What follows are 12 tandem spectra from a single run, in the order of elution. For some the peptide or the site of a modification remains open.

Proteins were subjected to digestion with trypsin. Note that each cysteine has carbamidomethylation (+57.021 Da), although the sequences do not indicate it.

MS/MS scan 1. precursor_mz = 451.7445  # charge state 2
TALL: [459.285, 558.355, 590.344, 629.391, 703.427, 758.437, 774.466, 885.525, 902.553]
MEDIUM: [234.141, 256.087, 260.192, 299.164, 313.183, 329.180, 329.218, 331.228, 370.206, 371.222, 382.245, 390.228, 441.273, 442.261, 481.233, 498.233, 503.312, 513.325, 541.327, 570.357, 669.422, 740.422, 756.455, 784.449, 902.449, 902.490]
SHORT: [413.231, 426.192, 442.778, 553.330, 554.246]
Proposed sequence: GSEAVQALK (confidence 99%)
Molecular formula: C38H67N11O14 | Precursor mass error: -13.8 ppm | Measured neutral mass: 901.474 Da
Assignments:
  256.087 b3-H2O
  260.192 y2
  313.183 int(QAL)
  331.228 y3
  370.206 int(AVQA)
  426.192 b5-H2O
  441.273 y4-H2O
  442.261 y4-NH3
  459.285 y4
  541.327 y5-NH3
  554.246 b6-H2O
  558.355 y5
  629.391 y6
  740.422 y7-H2O
  758.437 y7

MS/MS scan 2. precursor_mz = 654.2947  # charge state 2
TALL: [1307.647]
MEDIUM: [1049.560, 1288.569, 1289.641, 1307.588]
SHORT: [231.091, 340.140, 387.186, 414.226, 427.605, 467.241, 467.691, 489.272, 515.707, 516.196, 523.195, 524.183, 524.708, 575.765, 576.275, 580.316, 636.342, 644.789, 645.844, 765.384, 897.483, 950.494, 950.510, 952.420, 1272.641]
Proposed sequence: unassigned
Measured neutral mass: 1306.575 Da

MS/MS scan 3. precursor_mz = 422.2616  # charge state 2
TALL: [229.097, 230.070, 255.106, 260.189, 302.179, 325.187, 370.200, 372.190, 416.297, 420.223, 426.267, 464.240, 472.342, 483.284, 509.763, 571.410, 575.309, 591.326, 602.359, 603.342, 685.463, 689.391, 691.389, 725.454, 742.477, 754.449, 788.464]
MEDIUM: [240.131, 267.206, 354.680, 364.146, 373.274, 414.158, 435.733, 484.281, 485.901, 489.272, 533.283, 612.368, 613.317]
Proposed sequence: TGNVVILK (confidence 90%)
Molecular formula: C38H70N10O11 | Precursor mass error: -16.5 ppm | Measured neutral mass: 842.509 Da
Assignments:
  255.106 b3-H2O
  260.189 y2
  372.190 b4
  373.274 y3
  426.267 int(NVVI)
  472.342 y4
  571.410 y5
  685.463 y6
  725.454 y7-NH3
  742.477 y7

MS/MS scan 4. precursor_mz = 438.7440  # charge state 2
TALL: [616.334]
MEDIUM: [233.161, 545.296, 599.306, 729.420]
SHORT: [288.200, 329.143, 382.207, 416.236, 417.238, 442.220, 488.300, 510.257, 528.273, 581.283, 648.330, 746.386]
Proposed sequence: FIAQELR (confidence 95%)
Molecular formula: C40H65N11O11 | Precursor mass error: -14.9 ppm | Measured neutral mass: 875.473 Da
Assignments:
  233.161 a2
  288.200 y2
  329.143 int(AQE)
  417.238 y3
  528.273 y4-NH3
  545.296 y4
  599.306 y5-NH3
  616.334 y5
  729.420 y6

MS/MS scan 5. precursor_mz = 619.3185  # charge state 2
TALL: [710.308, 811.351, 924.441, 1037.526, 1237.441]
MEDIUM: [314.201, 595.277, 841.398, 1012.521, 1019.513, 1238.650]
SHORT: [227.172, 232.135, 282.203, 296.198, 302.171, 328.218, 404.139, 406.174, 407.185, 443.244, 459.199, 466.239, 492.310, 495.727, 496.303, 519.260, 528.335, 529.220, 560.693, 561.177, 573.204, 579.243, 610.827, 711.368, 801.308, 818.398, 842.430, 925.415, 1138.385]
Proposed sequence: no peptide assigned
Measured neutral mass: 1236.622 Da

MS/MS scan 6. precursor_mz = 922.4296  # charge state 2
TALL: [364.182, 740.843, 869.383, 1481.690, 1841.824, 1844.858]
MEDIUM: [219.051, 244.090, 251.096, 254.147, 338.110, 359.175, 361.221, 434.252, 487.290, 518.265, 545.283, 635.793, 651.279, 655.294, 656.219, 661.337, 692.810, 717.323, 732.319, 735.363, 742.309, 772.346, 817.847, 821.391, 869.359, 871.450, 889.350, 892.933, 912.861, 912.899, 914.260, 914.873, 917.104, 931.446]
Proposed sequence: not identified
Measured neutral mass: 1842.845 Da

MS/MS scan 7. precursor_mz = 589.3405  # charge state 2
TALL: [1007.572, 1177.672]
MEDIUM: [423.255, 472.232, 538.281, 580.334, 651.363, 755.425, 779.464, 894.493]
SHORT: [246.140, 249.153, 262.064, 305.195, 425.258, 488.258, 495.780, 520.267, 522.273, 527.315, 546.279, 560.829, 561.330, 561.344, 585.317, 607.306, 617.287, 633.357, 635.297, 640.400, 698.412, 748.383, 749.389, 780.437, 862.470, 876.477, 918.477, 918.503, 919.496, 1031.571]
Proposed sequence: GVIEKLDYLK (confidence 95%)
Molecular formula: C55H92N12O16 | Precursor mass error: -7.6 ppm | Measured neutral mass: 1176.666 Da
Assignments:
  423.255 y3
  520.267 y4-H2O
  527.315 b5
  538.281 y4
  560.829 y9++
  580.334 precursor-H2O++
  633.357 y5-H2O
  640.400 b6
  651.363 y5
  755.425 b7
  779.464 y6
  918.503 b8
  1031.571 b9
  1177.672 precursor

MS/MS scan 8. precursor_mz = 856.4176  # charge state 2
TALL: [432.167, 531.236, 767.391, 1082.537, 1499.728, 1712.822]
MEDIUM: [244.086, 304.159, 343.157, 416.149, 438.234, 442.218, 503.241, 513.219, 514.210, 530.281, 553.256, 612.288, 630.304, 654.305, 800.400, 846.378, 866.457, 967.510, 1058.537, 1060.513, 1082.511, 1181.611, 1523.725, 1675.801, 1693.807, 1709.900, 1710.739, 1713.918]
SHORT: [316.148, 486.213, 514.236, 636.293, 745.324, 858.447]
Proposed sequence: no reliable match
Measured neutral mass: 1710.821 Da

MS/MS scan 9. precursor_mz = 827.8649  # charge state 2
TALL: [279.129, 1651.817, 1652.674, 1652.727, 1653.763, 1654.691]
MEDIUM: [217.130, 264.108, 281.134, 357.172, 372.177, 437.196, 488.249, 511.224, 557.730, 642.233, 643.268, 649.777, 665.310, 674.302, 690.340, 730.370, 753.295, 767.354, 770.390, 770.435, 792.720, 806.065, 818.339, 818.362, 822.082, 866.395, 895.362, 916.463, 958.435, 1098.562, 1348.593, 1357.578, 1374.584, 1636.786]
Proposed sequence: unknown
Measured neutral mass: 1653.715 Da

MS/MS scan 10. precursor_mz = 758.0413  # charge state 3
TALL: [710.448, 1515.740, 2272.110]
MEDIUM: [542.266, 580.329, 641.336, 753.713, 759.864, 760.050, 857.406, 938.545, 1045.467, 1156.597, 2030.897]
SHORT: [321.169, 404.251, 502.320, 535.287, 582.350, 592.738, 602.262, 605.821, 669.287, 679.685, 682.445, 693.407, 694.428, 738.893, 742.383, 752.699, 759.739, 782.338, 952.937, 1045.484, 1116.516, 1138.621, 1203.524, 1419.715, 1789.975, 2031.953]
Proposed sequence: KIKLNIPMMSAGMDTVTEHR (confidence 90%)
Molecular formula: C96H166N28O29S3 | Precursor mass error: -22.7 ppm | Measured neutral mass: 2271.102 Da
Assignments:
  321.169 y5++
  542.266 y4
  602.262 y11++
  641.336 y5
  742.383 y6
  857.406 y7
  1045.467 y9
  1116.516 y10
  1138.621 b10-H2O
  1203.524 y11

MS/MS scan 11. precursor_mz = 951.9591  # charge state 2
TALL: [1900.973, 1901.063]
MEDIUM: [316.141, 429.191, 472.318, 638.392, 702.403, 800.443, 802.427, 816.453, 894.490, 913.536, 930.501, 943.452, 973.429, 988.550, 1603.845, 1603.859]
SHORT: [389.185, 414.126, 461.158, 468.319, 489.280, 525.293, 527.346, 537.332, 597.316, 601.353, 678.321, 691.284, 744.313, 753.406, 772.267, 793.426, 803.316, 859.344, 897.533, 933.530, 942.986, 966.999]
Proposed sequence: VMDDVDNALNSGAELLAR (confidence 60%)
Measured neutral mass: 1901.904 Da
Assignments:
  472.318 y4
  772.267 b7-NH3
  816.453 y8
  930.501 y9
  943.452 precursor-NH3++
  973.429 b9

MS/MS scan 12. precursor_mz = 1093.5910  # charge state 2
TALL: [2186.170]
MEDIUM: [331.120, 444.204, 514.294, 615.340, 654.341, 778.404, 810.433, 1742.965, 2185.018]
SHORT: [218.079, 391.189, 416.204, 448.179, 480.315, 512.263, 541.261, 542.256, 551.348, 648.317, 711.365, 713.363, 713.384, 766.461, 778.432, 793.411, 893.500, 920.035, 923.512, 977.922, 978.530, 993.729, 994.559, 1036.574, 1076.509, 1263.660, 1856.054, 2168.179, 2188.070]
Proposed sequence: not identified
Measured neutral mass: 2185.167 Da